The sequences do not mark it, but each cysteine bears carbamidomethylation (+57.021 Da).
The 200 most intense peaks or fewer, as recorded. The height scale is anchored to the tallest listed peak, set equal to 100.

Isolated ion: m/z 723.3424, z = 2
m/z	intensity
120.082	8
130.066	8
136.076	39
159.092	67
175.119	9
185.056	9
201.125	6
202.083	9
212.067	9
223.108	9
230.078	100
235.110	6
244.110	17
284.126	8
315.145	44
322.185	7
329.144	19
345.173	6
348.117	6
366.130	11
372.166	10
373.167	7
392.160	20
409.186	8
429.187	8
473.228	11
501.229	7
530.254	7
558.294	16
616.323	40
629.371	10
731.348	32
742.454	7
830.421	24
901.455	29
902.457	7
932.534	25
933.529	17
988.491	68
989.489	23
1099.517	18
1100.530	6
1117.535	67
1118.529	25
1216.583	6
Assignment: DNVESAVDFFFR (secure)
Mass error: +5.5 ppm | Share of listed intensity explained: 57% | Order not shown by the fragments: D1-N2
Annotation: 120.08 = imm. F; 175.12 = y1; 202.08 = a2; 212.07 = b2-18; 230.08 = b2; 322.19 = y2; 329.14 = b3; 616.32 = y4; 731.35 = y5; 830.42 = y6; 901.46 = y7; 902.46 = y7 M+1; 988.49 = y8; 989.49 = y8 M+1; 1099.52 = y9-18; 1100.53 = y9-18 M+1; 1117.54 = y9; 1118.53 = y9 M+1; 1216.58 = y10

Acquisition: Species: Brucella abortus. Conditions of this sample: strain: 104-M; material: cells. Digest: trypsin. MS used: Q Exactive.